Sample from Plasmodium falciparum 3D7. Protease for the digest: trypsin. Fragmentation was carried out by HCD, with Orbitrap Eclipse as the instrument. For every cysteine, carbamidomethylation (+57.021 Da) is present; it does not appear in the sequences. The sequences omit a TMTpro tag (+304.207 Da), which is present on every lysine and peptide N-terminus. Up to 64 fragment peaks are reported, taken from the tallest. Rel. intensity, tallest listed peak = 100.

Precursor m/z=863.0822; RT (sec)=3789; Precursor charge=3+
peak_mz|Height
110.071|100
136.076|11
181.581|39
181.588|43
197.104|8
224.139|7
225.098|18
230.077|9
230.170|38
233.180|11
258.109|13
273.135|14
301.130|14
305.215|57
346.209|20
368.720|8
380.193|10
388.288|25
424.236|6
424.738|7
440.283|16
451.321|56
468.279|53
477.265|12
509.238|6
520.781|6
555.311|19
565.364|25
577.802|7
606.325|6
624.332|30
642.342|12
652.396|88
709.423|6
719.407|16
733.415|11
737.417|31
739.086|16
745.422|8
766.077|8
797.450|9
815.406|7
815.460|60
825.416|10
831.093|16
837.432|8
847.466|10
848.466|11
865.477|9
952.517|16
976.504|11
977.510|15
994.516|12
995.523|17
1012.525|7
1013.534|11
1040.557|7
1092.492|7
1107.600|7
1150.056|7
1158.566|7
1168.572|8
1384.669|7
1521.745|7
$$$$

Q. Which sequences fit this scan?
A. YSS[Phospho]IQEINDNSHYSNK
Reliability: 95%

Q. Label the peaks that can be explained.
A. 451.321 = y1, 565.364 = y2, 652.396 = y3, 815.460 = y4, 952.517 = y5, 468.279 = b1, 555.311 = b2, 1092.492 = b6, 797.450 = y4-18, 624.332 = b3-98, 737.417 = b4-98, 865.477 = b5-98, 994.516 = b6-98, 1107.600 = b7-98, 440.283 = a1, 197.104 = internal-SH-28, 225.098 = internal-SH, 230.077 = internal-ND, 258.109 = internal-QE, 273.135 = internal-HY-28, 301.130 = internal-HY, 110.071 = Imm-H, 136.076 = Imm-Y, 305.215 = intact tag